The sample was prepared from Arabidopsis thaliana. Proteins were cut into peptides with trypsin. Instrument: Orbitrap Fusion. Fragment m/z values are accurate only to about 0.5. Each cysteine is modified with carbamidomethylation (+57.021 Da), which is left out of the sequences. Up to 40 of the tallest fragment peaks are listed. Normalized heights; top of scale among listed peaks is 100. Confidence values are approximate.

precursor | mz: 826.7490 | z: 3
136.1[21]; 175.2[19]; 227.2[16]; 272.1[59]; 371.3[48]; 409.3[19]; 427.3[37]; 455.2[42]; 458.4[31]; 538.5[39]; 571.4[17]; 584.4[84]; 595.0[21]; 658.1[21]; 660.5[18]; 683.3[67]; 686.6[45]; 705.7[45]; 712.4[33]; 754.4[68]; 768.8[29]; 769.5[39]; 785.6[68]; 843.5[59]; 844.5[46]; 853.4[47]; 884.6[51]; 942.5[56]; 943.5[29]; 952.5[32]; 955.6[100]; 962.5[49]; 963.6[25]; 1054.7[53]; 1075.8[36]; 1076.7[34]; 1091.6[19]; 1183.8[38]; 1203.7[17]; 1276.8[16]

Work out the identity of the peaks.
175.2 (y1+ +R); 538.5 (y4+ +ESF); 712.4 (y6+ +SS); 843.5 (y7+ +M); 942.5 (y8+ +V); 1203.7 (y10+ +NF); 272.1 (b3+ +ASL); 962.5 (b9+); 1075.8 (b10+ +L); 595.0 (b11++ +L); 686.6 (b13-H2O++); 409.3 (y3+ or b4+); 768.8 (b14++ or y20-NH3+++); 943.5 (y8+ iso1); 963.6 (b9+ iso1)

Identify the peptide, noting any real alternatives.
ASLHPDDLLLLSNFVMSSESFR
Conf.: 99%

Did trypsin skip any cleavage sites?
No missed sites.